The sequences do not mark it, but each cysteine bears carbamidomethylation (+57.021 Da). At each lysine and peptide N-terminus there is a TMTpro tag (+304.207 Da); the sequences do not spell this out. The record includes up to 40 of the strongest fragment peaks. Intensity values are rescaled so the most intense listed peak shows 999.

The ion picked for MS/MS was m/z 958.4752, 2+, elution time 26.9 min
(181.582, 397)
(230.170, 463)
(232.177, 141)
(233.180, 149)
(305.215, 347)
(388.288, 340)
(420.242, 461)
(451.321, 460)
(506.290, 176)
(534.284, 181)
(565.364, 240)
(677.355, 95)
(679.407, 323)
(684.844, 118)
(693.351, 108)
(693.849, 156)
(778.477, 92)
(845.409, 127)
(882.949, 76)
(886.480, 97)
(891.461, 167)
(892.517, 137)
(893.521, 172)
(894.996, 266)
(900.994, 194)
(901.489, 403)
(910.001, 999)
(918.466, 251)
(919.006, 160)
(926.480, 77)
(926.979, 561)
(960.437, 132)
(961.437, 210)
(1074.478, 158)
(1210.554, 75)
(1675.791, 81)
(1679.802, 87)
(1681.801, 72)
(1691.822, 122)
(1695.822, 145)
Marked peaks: 451.321: y1+ +K; 565.364: y2+ +N; 679.407: y3+ +N; 778.477: y4+ +V; 892.517: y5+ +N; 420.242: b1+ +D; 534.284: b2+ +N; 845.409: b5-CH4SO+; 960.437: b6-CH4SO+; 1074.478: b7-CH4SO+; 506.290: a2+; 926.480: precursor-CH4SO++; 305.215: cleaved tag
Best candidate: DNM[Oxidation]NNDNVNNK - confident
Chemical formula: C64[13C]14H128N20[15N]4O29S
Mass error: +0.4 ppm
Explained intensity: 32%
Backbone bonds with an ion: 7 of 10
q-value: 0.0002
Order not shown by the fragments: M3-D6

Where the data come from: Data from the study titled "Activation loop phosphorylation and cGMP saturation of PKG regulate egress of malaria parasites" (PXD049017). Material from Plasmodium falciparum 3D7 was analysed. The protease here was trypsin. These are HCD spectra acquired on Orbitrap Eclipse.